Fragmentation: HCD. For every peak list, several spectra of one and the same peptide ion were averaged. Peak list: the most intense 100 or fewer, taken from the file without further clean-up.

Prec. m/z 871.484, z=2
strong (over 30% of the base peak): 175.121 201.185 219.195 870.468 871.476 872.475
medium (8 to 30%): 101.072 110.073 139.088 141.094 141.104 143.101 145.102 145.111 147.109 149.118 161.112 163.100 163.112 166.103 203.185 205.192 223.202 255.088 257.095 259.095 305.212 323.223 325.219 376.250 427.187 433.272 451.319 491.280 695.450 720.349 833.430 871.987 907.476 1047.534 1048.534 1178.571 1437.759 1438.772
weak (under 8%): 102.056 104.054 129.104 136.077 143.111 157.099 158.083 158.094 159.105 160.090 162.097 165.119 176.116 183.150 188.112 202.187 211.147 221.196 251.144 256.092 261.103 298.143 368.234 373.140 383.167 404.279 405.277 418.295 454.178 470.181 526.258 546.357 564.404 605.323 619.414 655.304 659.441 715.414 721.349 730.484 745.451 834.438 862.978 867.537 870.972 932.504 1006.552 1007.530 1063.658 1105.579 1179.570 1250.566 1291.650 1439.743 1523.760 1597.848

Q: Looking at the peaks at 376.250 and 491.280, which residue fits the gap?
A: Difference 115.030, in line with aspartate (D) (residue mass 115.027).

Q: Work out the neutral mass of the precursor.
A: 1740.953 Da, obtained as 2 × (m/z − 1.00728).

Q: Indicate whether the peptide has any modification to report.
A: Yes. To report: an iTRAQ 8-plex tag on the N-terminus and an iTRAQ 8-plex tag on K10.

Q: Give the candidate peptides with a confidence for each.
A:
  (+304.21)-ADNDLVDMIK(+304.21) (99%)

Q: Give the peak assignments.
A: 104.054 immonium M; 305.212 cleaved tag; 376.250 b1; 451.319 y1; 491.280 b2; 564.404 y2; 605.323 b3; 695.450 y3; 720.349 b4; 721.349 b4 iso1; 833.430 b5; 834.438 b5 iso1; 862.978 precursor-NH3++; 871.476 precursor++; 871.987 precursor++ iso1; 932.504 b6; 1047.534 b7; 1048.534 b7 iso1; 1178.571 b8; 1179.570 b8 iso1; 1291.650 b9

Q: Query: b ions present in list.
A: b1, b2, b3, b4, b5, b6, b7, b8 and b9.

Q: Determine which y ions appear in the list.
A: y1, y2 and y3.

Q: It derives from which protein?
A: Mannonate dehydratase (uxuA, P24215), residues 279 to 288.